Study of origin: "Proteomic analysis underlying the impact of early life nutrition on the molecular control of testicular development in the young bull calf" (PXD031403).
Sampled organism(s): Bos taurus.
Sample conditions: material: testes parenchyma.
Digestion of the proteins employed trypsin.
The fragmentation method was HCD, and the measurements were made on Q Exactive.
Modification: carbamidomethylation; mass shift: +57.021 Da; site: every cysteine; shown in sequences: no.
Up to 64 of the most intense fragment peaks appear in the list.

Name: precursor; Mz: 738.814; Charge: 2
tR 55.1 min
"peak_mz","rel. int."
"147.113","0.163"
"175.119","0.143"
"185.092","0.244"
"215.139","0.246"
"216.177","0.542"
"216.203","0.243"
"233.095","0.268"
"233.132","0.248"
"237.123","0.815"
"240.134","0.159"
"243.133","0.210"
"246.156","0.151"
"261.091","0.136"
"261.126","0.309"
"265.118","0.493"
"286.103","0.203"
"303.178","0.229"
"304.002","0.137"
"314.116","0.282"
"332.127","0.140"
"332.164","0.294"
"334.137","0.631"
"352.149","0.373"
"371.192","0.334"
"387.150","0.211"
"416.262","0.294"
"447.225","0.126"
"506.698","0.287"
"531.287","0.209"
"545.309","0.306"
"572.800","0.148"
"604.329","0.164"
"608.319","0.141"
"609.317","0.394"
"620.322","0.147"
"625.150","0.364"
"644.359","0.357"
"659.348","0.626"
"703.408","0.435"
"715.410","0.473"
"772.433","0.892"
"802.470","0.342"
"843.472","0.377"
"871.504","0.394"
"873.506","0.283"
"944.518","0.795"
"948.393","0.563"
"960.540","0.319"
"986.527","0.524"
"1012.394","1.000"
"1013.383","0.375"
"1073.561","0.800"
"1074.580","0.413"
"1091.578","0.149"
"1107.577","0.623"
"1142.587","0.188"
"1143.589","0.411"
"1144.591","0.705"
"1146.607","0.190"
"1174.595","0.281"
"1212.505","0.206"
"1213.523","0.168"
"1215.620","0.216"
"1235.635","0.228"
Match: TYSLPEDDDFM[+15.9949]K
Conf.: very likely
Calculated monoisotopic mass: 1475.6126 Da
Intensity explained: 21%
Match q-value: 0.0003
Source protein: Coiled-coil domain-containing protein 93 (CCDC93, A0AAA9RRF6)
Protein positions: 209-220
Neutral mass: 1475.613 Da
Residues whose order the peaks leave open: T1-Y2, P5-M11
Peak identities:
147.113  y(1)
237.123  a(2)
265.118  b(2)
334.137  b(3)-H2O
352.149  b(3)
447.225  b(4)-H2O
506.698  y(8) 2+
948.393  y(8)-CH4SO
1012.394  y(8)
1212.505  y(10)
Further peaks fit a co-eluting peptide: EMAANSAVVQDITK, 2+, precursor 738.87. Ions: b(2) 261.091, b(3) 332.127, y(5) 604.329, y(7) 802.470, y(8) 873.506, y(9) 960.540, y(10) 1074.580